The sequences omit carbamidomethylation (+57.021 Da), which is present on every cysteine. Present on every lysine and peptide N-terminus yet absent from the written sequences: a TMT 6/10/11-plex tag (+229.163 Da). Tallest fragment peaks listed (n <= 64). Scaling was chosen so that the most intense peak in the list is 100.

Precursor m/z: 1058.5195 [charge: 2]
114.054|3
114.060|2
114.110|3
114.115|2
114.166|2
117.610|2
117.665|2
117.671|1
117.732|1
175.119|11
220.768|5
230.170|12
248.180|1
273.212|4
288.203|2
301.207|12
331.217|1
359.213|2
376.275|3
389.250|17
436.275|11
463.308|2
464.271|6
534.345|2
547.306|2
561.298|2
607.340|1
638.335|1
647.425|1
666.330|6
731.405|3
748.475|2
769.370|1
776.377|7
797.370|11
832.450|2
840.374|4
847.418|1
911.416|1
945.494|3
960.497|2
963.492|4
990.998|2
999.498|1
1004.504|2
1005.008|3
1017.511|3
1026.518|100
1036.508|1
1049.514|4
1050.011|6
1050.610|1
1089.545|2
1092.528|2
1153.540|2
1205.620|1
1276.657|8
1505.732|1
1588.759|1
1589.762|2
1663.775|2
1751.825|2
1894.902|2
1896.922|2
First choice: AYM(ox)NDALEMTGLGDTIR (confidence 0.99)
Mods: oxidation on M3 | Formula: C86[13C]4H147N22[15N]O31S2 | Mass error: +3.1 ppm | Bonds covered: 13 of 16 | Protein match: Indolepyruvate oxidoreductase subunit IorA (iorA, A0ABX6NCR0) | Residues: 260-276 | Protein's organism: Oceanidesulfovibrio marinus | Neutral mass: 2115.024 Da
Fragment annotation:
* 175.119 = y1
* 230.170 = whole tag
* 273.212 = a1
* 288.203 = y2
* 301.207 = b1
* 389.250 = y3
* 436.275 = a2
* 464.271 = b2
* 547.306 = b3-CH4SO
* 561.298 = y5
* 731.405 = y7
* 776.377 = b5-CH4SO
* 832.450 = y8
* 840.374 = b5
* 847.418 = b6-CH4SO
* 911.416 = b6
* 960.497 = b7-CH4SO
* 963.492 = y9
* 1026.518 = precursor-CH4SO^2
* 1049.514 = precursor-H2O^2
* 1050.011 = precursor-NH3^2
* 1089.545 = b8-CH4SO
* 1092.528 = y10
* 1153.540 = b8
* 1205.620 = y11
* 1276.657 = y12
* 1505.732 = y14
* 1588.759 = y15-CH4SO
* 1589.762 = y15-CH4SO 13C
* 1663.775 = b14-CH4SO
* 1751.825 = y16-CH4SO

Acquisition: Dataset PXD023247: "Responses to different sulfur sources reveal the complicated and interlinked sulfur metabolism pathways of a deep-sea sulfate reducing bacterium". Organism: Oceanidesulfovibrio marinus. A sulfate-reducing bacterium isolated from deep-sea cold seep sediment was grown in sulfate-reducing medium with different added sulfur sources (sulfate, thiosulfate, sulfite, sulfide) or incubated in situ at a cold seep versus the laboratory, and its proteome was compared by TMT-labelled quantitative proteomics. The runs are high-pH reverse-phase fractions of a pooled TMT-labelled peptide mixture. Sample conditions: run type: fraction series; strain: CS1; material: cells. The peptides come from proteins digested with trypsin. Acquisition details: instrument Q Exactive Plus, fragmentation HCD.